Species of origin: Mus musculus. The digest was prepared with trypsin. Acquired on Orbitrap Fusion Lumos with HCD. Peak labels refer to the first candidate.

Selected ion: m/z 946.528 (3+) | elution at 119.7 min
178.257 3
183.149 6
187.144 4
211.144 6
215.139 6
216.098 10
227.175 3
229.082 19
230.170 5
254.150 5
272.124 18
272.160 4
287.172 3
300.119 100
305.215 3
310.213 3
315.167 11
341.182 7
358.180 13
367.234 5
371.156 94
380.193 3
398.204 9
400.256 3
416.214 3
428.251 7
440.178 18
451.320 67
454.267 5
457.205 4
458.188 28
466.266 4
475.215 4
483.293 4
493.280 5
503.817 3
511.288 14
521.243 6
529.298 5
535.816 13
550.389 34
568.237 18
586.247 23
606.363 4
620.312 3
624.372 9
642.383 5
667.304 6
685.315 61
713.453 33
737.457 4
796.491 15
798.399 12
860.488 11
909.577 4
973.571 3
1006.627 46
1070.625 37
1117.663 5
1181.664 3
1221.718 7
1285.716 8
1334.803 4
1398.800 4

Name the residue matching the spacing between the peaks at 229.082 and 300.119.
Gap of 71.037 observed, consistent with residue mass 71.037 for alanine (A).

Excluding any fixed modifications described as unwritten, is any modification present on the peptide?
Yes. Reportable: acetylation on the N-terminus, oxidation on M21 and a TMTpro tag on K24.

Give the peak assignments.
183.15 [int. PL-28] | 187.14 [int. LT-28] | 211.14 [int. PL] | 215.14 [int. LT] | 216.10 [int. SQ] | 227.18 [int. LL] | 229.08 [b2] | 254.15 [int. GLT-18] | 272.12 [a3] | 272.16 [int. GLT] | 300.12 [b3] | 305.22 [intact tag] | 315.17 [int. SQV] | 358.18 [int. PLM[Oxidation]] | 371.16 [b4] | 428.25 [int. SQVL] | 440.18 [b5-18] | 451.32 [y1] | 458.19 [b5] | 503.82 [y6-64^2+] | 521.24 [int. PLM[Oxidation]Y] | 535.82 [y6^2+] | 550.39 [y2] | 568.24 [b6-18] | 586.25 [b6] | 620.31 [int. PLM[Oxidation]YV] | 667.30 [b7-18] | 685.32 [b7] | 713.45 [y3] | 796.49 [y4-64] | 798.40 [b8] | 860.49 [y4] | 909.58 [y5-64] | 973.57 [y5] | 1006.63 [y6-64] | 1070.63 [y6] | 1117.66 [y18-18^2+] | 1181.66 [y7-17] | 1221.72 [y8-64] | 1285.72 [y8] | 1334.80 [y9-64] | 1398.80 [y9]

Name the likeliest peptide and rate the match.
[Acetyl]-ADAASQVLLGSGLTILSQPLM[Oxidation]YVK[TMTpro] (99%)

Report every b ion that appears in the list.
b2, b3, b4, b5, b6, b7 and b8.